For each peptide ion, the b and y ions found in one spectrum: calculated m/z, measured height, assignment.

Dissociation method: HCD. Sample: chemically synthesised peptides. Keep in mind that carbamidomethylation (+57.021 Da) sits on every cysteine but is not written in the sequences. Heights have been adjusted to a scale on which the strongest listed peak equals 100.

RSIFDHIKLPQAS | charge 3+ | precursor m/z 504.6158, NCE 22
> (106.050, 17) <y1>
> (177.087, 29) <y2>
> (378.693, 34) <b6++>
> (402.198, 9) <y4>
> (435.235, 17) <b7++>
> (447.264, 17) <y8++>
> (499.283, 80) <b8++>
> (504.293, 100) <b4>
> (515.282, 3) <y5>
> (555.825, 20) <b9++>
> (604.351, 6) <b10++>
> (619.320, 14) <b5>
> (643.377, 17) <y6>
> (668.380, 63) <b11++>
> (703.899, 20) <b12++>
> (756.461, 6) <y7>
> (869.463, 3) <b7>

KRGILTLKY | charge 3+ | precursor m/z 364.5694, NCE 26
> (182.081, 75) <y1>
> (212.134, 3) <y3++>
> (228.158, 10) <b4++>
> (262.658, 17) <y4++>
> (284.700, 22) <b5++>
> (285.203, 6) <b2>
> (310.176, 75) <y2>
> (319.200, 11) <y5++>
> (335.224, 8) <b6++>
> (342.225, 3) <b3>
> (391.766, 13) <b7++>
> (423.260, 40) <y3>
> (455.309, 29) <b4>
> (455.813, 25) <b8++>
> (482.303, 6) <y8++>
> (524.308, 100) <y4>
> (568.393, 16) <b5>
> (637.392, 22) <y5>
> (669.441, 16) <b6>
> (782.525, 46) <b7>

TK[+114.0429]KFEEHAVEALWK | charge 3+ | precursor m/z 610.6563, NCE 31
> (147.113, 66) <y1>
> (333.192, 59) <y2>
> (344.193, 30) <b2>
> (439.224, 3) <b6++>
> (446.276, 11) <y3>
> (472.288, 4) <b3>
> (477.264, 39) <y8++>
> (507.754, 55) <b7++>
> (517.313, 16) <y4>
> (541.785, 20) <y9++>
> (543.272, 61) <b8++>
> (592.807, 32) <b9++>
> (606.306, 10) <y10++>
> (646.356, 27) <y5>
> (657.328, 46) <b10++>
> (679.841, 39) <y11++>
> (692.846, 100) <b11++>
> (743.888, 83) <y12++>
> (745.424, 79) <y6>
> (748.399, 20) <b5>
> (749.388, 68) <b12++>
> (816.461, 70) <y7>
> (864.957, 11) <y13++>
> (877.441, 17) <b6>
> (953.520, 11) <y8>
> (1082.563, 6) <y9>
> (1085.537, 6) <b8>

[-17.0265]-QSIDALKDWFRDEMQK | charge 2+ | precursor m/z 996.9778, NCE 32
> (147.113, 8) <y1>
> (275.171, 10) <y2>
> (312.155, 12) <b3>
> (406.212, 11) <y3>
> (427.182, 100) <b4>
> (498.219, 66) <b5>
> (535.254, 12) <y4>
> (611.304, 8) <b6>
> (627.782, 3) <y9++>
> (650.281, 6) <y5>
> (691.830, 18) <y10++>
> (729.854, 3) <b12++>
> (748.372, 14) <y11++>
> (783.890, 46) <y12++>
> (794.376, 10) <b13++>
> (806.383, 12) <y6>
> (841.404, 9) <y13++>
> (854.425, 26) <b8>
> (859.896, 10) <b14++>
> (897.946, 3) <y14++>
> (923.925, 19) <b15++>
> (953.451, 16) <y7>
> (1040.505, 3) <b9>
> (1139.530, 40) <y8>
> (1254.557, 52) <y9>
> (1343.674, 3) <b11>
> (1382.652, 33) <y10>
> (1458.701, 11) <b12>
> (1495.736, 9) <y11>
> (1566.773, 3) <y12>
> (1587.744, 7) <b13>
> (1681.800, 2) <y13>
> (1718.784, 7) <b14>
> (1846.843, 2) <b15>

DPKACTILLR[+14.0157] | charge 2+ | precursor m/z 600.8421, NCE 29
> (189.135, 2) <y1>
> (213.087, 1) <b2>
> (302.219, 1) <y2>
> (341.182, 1) <b3>
> (412.219, 2) <b4>
> (415.303, 1) <y3>
> (494.802, 13) <y8++>
> (528.387, 1) <y4>
> (543.329, 100) <y9++>
> (629.434, 3) <y5>
> (789.465, 9) <y6>
> (860.502, 23) <y7>
> (988.597, 2) <y8>

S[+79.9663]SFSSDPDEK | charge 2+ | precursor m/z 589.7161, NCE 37
> (147.113, 15) <y1>
> (255.038, 2) <b2>
> (276.155, 30) <y2>
> (391.182, 9) <y3>
> (402.106, 4) <b3>
> (488.235, 100) <y4>
> (603.262, 6) <y5>
> (690.294, 13) <y6>
> (777.326, 48) <y7>
> (924.395, 6) <y8>
> (1011.427, 2) <y9>

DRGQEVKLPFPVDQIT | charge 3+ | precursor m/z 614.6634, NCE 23
> (120.066, 16) <y1>
> (233.150, 7) <y2>
> (343.167, 1) <b6++>
> (463.756, 3) <b8++>
> (476.235, 1) <y4>
> (575.304, 10) <y5>
> (585.817, 35) <b10++>
> (672.356, 7) <y6>
> (683.878, 26) <b12++>
> (685.326, 8) <b6>
> (741.391, 13) <b13++>
> (805.420, 100) <b14++>
> (861.962, 34) <b15++>
> (926.505, 1) <b8>
> (1029.562, 1) <y9>

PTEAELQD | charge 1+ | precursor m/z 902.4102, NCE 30
> (199.108, 21) <b2>
> (262.103, 15) <y2>
> (328.150, 50) <b3>
> (375.187, 8) <y3>
> (399.187, 53) <b4>
> (528.230, 100) <b5>
> (641.314, 52) <b6>
> (769.373, 16) <b7>

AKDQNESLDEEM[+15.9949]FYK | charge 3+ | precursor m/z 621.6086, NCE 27
> (147.113, 19) <y1>
> (200.139, 2) <b2>
> (310.176, 16) <y2>
> (343.659, 8) <b6++>
> (387.175, 12) <b7++>
> (443.225, 2) <b4>
> (457.245, 10) <y3>
> (489.200, 6) <y7++>
> (501.230, 5) <b9++>
> (545.742, 4) <y8++>
> (557.268, 17) <b5>
> (604.280, 20) <y4>
> (686.310, 25) <b6>
> (703.791, 3) <b12++>
> (733.323, 31) <y5>
> (773.342, 49) <b7>
> (862.365, 39) <y6>
> (886.427, 8) <b8>
> (977.392, 100) <y7>
> (1001.453, 8) <b9>
> (1090.476, 18) <y8>
> (1177.508, 9) <y9>